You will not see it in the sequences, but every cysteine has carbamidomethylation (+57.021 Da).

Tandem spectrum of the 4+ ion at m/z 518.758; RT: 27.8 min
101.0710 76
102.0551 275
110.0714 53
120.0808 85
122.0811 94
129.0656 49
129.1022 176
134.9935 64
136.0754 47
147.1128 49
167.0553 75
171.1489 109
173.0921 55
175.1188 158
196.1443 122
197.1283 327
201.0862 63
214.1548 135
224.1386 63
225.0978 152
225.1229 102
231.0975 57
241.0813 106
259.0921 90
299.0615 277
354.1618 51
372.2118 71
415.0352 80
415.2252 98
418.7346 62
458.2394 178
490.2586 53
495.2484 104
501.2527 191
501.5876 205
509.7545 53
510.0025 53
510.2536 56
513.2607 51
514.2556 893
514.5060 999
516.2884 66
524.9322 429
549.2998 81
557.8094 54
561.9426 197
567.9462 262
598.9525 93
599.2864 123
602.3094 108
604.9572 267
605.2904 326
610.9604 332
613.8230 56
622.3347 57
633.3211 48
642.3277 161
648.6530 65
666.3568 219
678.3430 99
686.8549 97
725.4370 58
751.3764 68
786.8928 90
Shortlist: {"QLEEAEEESQRINANRR": "99%"}
Modifications: none
Monoisotopic mass: 2071.0043 Da
Source protein: Myosin-11 (MYH11, P35749)
Taxon: Homo sapiens
Stretches of unproven order: S9-R16
Peak annotations: {"p-NH3⁴⁺": 514.5060, "p-H2O⁴⁺": 514.2556, "y13³⁺": 524.9322, "y15³⁺": 610.9604, "immonium E": 102.0551, "y14³⁺": 567.9462, "y12³⁺ isotope": 501.5876, "y12³⁺": 501.2527, "y11³⁺": 458.2394, "y1": 175.1188, "a2": 214.1548, "int. EE-H2O": 241.0813, "b2-NH3": 225.1229, "y11-NH3²⁺": 678.3430, "y10³⁺": 415.2252, "y11²⁺": 686.8549, "y13²⁺": 786.8928, "int. EE": 259.0921, "y9-NH3²⁺": 549.2998, "a1": 101.0710, "y12²⁺": 751.3764, "y16³⁺": 648.6530, "b2-H2O": 224.1386, "int. EA": 201.0862, "y10²⁺": 622.3347, "int. EE-CO": 231.0975, "y10-NH3²⁺": 613.8230, "int. EA-CO": 173.0921, "y9²⁺": 557.8094, "b3-NH3": 354.1618}

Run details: The sample originates from Homo sapiens. Experimental condition: run type: fraction series; material: ureter tissue; clinical group: healthy; extract: whole tissue protein extract, OFFGel isoelectric focusing prefractionation, tryptic digest; method: Q Exactive, 120 min reversed-phase gradient, DDA; fraction: OFFGel fraction 9. The proteins were cleaved with trypsin. Fragmentation | HCD.